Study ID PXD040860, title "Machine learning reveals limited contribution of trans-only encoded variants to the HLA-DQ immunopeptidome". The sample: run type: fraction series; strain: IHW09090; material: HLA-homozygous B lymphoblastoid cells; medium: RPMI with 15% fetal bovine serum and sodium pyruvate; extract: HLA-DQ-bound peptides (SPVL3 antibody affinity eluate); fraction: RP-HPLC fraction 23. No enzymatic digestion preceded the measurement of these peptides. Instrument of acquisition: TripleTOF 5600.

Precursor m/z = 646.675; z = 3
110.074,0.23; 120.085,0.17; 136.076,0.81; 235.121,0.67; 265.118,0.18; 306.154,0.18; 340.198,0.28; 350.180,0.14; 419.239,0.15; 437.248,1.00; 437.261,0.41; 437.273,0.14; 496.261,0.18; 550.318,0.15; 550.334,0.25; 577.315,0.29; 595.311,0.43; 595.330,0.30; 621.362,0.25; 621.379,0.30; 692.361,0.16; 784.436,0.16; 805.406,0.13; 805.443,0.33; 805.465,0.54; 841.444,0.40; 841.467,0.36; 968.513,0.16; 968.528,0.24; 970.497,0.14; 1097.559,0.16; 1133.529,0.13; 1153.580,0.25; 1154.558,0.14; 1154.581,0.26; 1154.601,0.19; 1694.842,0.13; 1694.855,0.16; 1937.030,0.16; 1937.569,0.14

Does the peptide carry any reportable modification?
None.

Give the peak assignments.
mz,ion
340.198,y3
437.248,y4
550.334,y5
621.379,y6
784.436,y7
841.467,y8
970.497,y9
496.261,b5
595.311,b6
692.361,b7
805.465,b8
968.513,b9
1097.559,b10
1154.581,b11
419.239,y4-H2O
577.315,b6-H2O
306.154,internal PHA
110.074,imm. H
136.076,imm. Y

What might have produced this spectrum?
GVTHTVPIYEGYALPHAI
Posterior probability: 99%

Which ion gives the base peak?
Identity of m/z 437.248: y4 - the last 4 residues (PHAI), charge 1+.